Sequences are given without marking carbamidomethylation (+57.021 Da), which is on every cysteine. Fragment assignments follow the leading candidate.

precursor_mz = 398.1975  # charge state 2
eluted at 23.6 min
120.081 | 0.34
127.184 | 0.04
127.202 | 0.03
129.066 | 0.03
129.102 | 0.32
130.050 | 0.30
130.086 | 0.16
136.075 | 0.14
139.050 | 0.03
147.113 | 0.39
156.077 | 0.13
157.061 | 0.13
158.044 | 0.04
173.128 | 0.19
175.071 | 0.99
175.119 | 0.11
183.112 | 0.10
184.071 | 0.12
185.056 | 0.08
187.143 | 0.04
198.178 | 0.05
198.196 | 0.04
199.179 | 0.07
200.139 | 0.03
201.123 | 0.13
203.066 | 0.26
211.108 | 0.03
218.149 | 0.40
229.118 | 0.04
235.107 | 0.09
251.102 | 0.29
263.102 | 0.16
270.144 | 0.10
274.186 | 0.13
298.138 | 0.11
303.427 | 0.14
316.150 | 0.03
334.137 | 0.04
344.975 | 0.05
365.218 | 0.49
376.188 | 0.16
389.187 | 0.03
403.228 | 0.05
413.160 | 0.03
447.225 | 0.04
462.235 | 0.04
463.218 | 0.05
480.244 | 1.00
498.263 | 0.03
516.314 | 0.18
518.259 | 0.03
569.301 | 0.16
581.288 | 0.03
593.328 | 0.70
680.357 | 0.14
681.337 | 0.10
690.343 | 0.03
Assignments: 147.113 (y1) | 218.149 (y2) | 365.218 (y3) | 480.244 (y4) | 593.328 (y5) | 680.357 (y6) | 203.066 (b2) | 316.150 (b3) | 129.102 (y1-H2O) | 130.086 (y1-NH3) | 200.139 (y2-H2O) | 201.123 (y2-NH3) | 462.235 (y4-H2O) | 463.218 (y4-NH3) | 185.056 (b2-H2O) | 298.138 (b3-H2O) | 175.071 (a2) | 229.118 (LD internal) | 235.107 (DF-CO internal) | 263.102 (DF internal) | 334.137 (DFA internal) | 376.188 (LDF internal) | 447.225 (LDFA internal) | 120.081 (immonium F)
Candidate: DSLDFAK 0.99
Mass error: -0.7 ppm
Matched intensity: 67%
Bonds covered: 6 of 6
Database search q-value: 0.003
Measured neutral mass: 794.380 Da
Cleavage: one end was not made by the enzyme
Stretches of unproven order: none

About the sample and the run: Peptides were produced with trypsin as the protease. Fragmentation method: HCD.